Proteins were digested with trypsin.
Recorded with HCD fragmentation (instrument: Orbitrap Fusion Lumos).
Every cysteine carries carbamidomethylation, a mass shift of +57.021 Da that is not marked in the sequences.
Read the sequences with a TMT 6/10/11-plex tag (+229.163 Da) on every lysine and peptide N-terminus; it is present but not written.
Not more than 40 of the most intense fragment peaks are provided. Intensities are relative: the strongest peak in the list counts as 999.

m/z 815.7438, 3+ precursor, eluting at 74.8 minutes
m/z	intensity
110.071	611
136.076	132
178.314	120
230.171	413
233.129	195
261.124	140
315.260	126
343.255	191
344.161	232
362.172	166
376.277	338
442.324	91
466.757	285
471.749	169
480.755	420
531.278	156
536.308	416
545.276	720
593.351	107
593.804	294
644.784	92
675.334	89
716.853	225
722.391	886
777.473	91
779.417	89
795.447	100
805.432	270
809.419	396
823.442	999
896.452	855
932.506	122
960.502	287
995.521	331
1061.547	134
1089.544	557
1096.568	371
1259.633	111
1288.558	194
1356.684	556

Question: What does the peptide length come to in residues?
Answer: Length: 16 residues.

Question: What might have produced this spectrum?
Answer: LSYETHEPYTVSSWCK
P(correct): 99%
Other possibilities: none close

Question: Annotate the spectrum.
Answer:
| m/z | ion |
|---|---|
| 110.071 | imm. H |
| 136.076 | imm. Y |
| 230.171 | intact tag |
| 233.129 | internal PY-28 |
| 261.124 | internal PY |
| 315.260 | a1 |
| 343.255 | b1 |
| 344.161 | internal PYT-18 |
| 362.172 | internal PYT |
| 376.277 | y1 |
| 471.749 | b6-18^2 |
| 480.755 | b6^2 |
| 536.308 | y2 |
| 545.276 | b7^2 |
| 593.351 | b3 |
| 593.804 | b8^2 |
| 675.334 | b9^2 |
| 716.853 | b10-18^2 |
| 722.391 | b4 |
| 795.447 | a5 |
| 805.432 | b5-18 |
| 809.419 | y4 |
| 823.442 | b5 |
| 896.452 | y5 |
| 932.506 | a6 |
| 960.502 | b6 |
| 995.521 | y6 |
| 1061.547 | a7 |
| 1089.544 | b7 |
| 1096.568 | y7 |
| 1259.633 | y8 |
| 1356.684 | y9 |

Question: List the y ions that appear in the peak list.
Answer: y1, y2, y4, y5, y6, y7, y8 and y9.